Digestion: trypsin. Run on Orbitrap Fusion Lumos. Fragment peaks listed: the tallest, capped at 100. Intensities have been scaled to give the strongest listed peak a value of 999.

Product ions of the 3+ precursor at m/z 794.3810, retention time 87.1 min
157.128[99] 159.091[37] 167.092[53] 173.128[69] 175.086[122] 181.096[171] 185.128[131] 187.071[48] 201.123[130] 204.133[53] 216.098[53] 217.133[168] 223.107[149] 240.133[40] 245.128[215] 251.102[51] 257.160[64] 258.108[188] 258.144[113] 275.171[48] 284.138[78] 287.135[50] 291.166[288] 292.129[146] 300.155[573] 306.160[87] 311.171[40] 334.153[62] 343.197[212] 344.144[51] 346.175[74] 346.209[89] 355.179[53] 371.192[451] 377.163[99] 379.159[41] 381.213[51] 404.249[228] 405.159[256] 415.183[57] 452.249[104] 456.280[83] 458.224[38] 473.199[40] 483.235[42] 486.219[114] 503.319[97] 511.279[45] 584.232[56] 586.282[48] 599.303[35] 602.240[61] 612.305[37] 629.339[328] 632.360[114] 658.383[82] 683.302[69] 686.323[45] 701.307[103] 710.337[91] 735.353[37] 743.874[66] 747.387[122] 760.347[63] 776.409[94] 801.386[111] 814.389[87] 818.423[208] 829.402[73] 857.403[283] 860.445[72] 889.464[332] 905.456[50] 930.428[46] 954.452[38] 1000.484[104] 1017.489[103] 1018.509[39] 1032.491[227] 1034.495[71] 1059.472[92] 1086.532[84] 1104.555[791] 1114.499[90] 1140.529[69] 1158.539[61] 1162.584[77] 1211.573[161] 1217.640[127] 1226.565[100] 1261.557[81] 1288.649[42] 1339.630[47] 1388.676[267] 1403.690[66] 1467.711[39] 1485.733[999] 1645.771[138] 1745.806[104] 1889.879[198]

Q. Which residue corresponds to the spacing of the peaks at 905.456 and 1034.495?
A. Here the gap is 129.039, a match for glutamate (E) with its residue mass of 129.043.

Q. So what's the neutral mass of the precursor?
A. (m/z − 1.00728) × 3 = 2380.121 Da.

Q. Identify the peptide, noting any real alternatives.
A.
  LSYQPFC[+57.0215]PPEKEEFPWAQK, confident, 99%

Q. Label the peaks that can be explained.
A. 159.091 = Imm-W; 173.128 = a2; 201.123 = b2; 257.160 = y2-18; 258.144 = y2-17; 275.171 = y2; 346.175 = b3-18; 346.209 = y3; 379.159 = int(SYQ); 405.159 = int(PFC[+57.0215]); 452.249 = int(PPEK); 483.235 = int(PWAQ); 612.305 = y5-17; 629.339 = y5; 686.323 = y11-17(2+); 710.337 = int(PPEKEE); 760.347 = int(PEKEEF); 776.409 = y6; 814.389 = y13-18(2+); 905.456 = y7; 1000.484 = y16-18(2+); 1034.495 = y8; 1162.584 = y9; 1388.676 = y11; 1467.711 = y12-18; 1485.733 = y12; 1645.771 = y13; 1889.879 = y15
Further peaks fit a co-eluting peptide: IADAISQAADEVISGK, charge 2, m/z 794.42; its peaks: 185.128 = b2; 204.133 = y2; 291.166 = y3; 300.155 = b3; 371.192 = b4; 404.249 = y4; 503.319 = y5; 632.360 = y6; 747.387 = y7; 818.423 = y8; 889.464 = y9; 1104.555 = y11; 1217.640 = y12; 1403.690 = y14